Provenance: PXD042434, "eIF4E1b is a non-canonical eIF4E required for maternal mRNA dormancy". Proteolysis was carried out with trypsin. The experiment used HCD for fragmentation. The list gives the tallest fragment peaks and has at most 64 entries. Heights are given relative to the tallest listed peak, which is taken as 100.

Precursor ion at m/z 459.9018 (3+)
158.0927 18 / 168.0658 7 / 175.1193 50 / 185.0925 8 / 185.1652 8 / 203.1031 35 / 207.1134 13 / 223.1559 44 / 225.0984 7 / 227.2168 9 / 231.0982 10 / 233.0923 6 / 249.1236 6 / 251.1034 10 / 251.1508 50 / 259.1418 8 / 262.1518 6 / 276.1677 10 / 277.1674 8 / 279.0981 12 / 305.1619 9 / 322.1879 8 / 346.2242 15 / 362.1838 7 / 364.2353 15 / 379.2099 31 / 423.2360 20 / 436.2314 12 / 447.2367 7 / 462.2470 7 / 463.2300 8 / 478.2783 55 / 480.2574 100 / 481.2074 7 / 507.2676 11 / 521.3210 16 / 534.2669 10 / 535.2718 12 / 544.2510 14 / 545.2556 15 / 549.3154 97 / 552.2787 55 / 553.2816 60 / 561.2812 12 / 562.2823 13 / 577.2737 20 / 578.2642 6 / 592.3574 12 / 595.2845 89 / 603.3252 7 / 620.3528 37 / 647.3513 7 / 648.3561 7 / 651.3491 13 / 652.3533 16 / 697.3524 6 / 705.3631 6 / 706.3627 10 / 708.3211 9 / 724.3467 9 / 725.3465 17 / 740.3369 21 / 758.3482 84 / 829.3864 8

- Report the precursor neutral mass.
  1376.684 Da, calculated as (m/z − 1.00728) × 3.

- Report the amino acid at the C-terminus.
  Arginine (R).

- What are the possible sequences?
  HILNAAYN[Deamidated]TGFR [high, 99%]

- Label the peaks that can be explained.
  175.1193 is y1 | 322.1879 is y2 | 379.2099 is y3 | 480.2574 is y4 | 595.2845 is y5 | 758.3482 is y6 | 829.3864 is y7 | 251.1508 is b2 | 364.2353 is b3 | 478.2783 is b4 | 549.3154 is b5 | 620.3528 is b6 | 158.0927 is y1-NH3 | 305.1619 is y2-NH3 | 362.1838 is y3-NH3 | 462.2470 is y4-H2O | 463.2300 is y4-NH3 | 577.2737 is y5-H2O | 578.2642 is y5-NH3 | 740.3369 is y6-H2O | 346.2242 is b3-H2O | 603.3252 is b6-NH3 | 223.1559 is a2 | 521.3210 is a5 | 592.3574 is a6 | 251.1034 is int. YN[Deamidated]-CO | 279.0981 is int. YN[Deamidated]

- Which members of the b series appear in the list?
  b2, b3, b4, b5 and b6.